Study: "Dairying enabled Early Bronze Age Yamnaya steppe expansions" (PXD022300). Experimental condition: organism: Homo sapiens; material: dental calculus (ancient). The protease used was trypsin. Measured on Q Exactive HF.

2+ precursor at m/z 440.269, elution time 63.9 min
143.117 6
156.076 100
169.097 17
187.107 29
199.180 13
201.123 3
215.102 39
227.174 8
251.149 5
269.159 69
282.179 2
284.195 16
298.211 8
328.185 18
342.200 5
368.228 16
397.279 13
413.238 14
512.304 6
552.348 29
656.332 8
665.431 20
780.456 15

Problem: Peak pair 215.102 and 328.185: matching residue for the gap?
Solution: Delta = 113.083; match: leucine or isoleucine (L/I) (residue mass 113.084).

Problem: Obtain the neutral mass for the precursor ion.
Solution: First m/z − 1.00728, then × 2: 878.523 Da.

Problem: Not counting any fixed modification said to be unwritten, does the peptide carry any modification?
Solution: No, none.

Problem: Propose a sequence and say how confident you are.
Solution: VDLLAVLH
Certainty: 99%
Not ruled out: none in contention

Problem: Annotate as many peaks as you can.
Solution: 156.08 [y1], 187.11 [a2], 199.18 [int LL-CO], 215.10 [b2], 227.17 [int LL], 251.15 [y2-H2O], 269.16 [y2], 284.20 [int LAV], 298.21 [int LLA], 328.19 [b3], 342.20 [int DLL], 368.23 [y3], 397.28 [int LLAV], 413.24 [int DLLA], 512.30 [b5], 552.35 [y5], 665.43 [y6], 780.46 [y7]

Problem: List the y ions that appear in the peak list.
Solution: y1, y2, y3, y5, y6 and y7.

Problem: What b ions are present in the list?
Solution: b2, b3 and b5.